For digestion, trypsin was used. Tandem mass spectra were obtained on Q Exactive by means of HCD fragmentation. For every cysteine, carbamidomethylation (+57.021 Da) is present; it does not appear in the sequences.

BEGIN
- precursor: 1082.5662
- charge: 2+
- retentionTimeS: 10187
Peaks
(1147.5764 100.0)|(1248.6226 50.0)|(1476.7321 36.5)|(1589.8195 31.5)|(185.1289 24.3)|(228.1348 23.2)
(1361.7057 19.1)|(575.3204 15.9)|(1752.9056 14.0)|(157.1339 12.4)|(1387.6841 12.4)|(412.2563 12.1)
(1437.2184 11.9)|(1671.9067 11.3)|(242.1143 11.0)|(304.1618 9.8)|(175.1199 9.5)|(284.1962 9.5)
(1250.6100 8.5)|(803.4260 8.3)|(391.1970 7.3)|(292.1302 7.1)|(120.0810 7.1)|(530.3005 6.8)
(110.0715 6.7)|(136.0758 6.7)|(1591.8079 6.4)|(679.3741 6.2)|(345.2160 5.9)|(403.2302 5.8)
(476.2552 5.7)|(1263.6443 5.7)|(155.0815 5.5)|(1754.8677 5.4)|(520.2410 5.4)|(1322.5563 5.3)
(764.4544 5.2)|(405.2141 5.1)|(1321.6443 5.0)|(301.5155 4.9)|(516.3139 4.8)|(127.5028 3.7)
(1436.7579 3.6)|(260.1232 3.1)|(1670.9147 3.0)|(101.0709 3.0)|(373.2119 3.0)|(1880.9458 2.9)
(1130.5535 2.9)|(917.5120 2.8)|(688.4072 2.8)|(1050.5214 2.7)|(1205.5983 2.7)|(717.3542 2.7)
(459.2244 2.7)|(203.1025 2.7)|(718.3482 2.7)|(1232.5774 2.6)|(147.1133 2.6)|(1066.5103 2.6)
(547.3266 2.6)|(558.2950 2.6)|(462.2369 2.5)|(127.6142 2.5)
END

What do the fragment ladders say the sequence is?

Neutral mass 2163.118 Da (precursor m/z 1082.5662, 2+).

Reading the y ions from the C-terminus, with water plus a proton (19.018) as the start:
y1 175.1199: +156.1021 = R
y2 304.1618: +129.0419 = E
y3 403.2302: +99.0684 = V
y4 516.3139: +113.0837 = L/I
y5 679.3741: +163.0602 = Y
y? 1050.5214: +371.1473 = a gap (residues unknown)
y? 1147.5764: +97.0550 = P
y? 1248.6226: +101.0462 = T
y? 1361.7057: +113.0831 = L/I
y? 1476.7321: +115.0264 = D
y? 1589.8195: +113.0874 = L/I
y? 1880.9458: +291.1263 = possibly Q + Y
Beyond the last y ion, up to the whole peptide (MH+): 283.18 = a gap (residues unknown)

b series read N-terminus first; origin at a proton (1.007):
b2 185.1289: +184.1216 = possibly A + L/I
b3 284.1962: +99.0673 = V
b4 412.2563: +128.0601 = Q
b5 575.3204: +163.0641 = Y
b6 688.4072: +113.0868 = L/I
b7 803.4260: +115.0188 = D

Partial sequence: <gap 184.1216>VQYLDLTP<gap 371.1473>YLVER. L = Leu or Ile.

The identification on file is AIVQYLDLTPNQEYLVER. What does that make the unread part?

AI accounts for the 184.1216 gap (calc. 184.121).
NQE accounts for the 371.1473 gap (calc. 371.144).
The peptide's calculated mass is 2163.121 Da.

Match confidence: 99%
Identified fragments: y1 = 175.12 | y2 = 304.16 | y3 = 403.23 | y4 = 516.31 | y5 = 679.37 | y8 = 1050.52 | y9 = 1147.58 | y10 = 1248.62 | y11 = 1361.71 | y12 = 1476.73 | y13 = 1589.82 | y15 = 1880.95 | b2 = 185.13 | b3 = 284.20 | b4 = 412.26 | b5 = 575.32 | b6 = 688.41 | b7 = 803.43 | y9-17 = 1130.55 | b5-17 = 558.30 | a2 = 157.13 | a5 = 547.33 | int(VQ) = 228.13 | int(QY) = 292.13 | int(VQY) = 391.20 | int(QYL) = 405.21 | int(QYLD) = 520.24 | imm(Q) = 101.07 | imm(Y) = 136.08